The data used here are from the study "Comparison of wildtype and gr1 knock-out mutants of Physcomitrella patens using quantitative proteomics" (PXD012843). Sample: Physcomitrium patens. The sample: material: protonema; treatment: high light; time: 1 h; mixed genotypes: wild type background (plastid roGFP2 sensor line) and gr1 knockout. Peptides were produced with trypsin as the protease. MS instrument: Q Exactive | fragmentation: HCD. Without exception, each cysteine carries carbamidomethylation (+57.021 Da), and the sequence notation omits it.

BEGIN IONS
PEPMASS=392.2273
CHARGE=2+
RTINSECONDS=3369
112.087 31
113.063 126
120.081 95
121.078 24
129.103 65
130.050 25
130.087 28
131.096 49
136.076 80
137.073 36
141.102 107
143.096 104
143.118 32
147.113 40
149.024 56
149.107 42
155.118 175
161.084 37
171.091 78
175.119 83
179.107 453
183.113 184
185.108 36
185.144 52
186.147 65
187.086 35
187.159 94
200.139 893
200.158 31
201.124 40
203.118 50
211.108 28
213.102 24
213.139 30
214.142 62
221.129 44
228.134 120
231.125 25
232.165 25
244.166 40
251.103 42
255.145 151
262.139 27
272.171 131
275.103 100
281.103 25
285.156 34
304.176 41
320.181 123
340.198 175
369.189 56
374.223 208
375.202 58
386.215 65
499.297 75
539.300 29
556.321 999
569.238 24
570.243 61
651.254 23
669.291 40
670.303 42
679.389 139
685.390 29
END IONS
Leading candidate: NIGINPR [98%]
Molecular formula: C33H58N12O10
Calculated mass: 782.4399 Da
Mass error: +0.2 ppm
Matched intensity: 42%
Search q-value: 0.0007
From protein: Peroxidase (LOC112272846, A9U297)
Position in protein: 177-183
Organism: Physcomitrium patens
Measured neutral mass: 782.440 Da
Fragment assignments: {"112.09": "imm. R-NH3", "175.12": "y1", "200.14": "a2", "211.11": "b2-NH3", "228.13": "b2", "255.15": "y2-NH3", "272.17": "y2", "285.16": "b3", "369.19": "y3-NH3", "386.22": "y3", "499.30": "y4", "556.32": "y5"}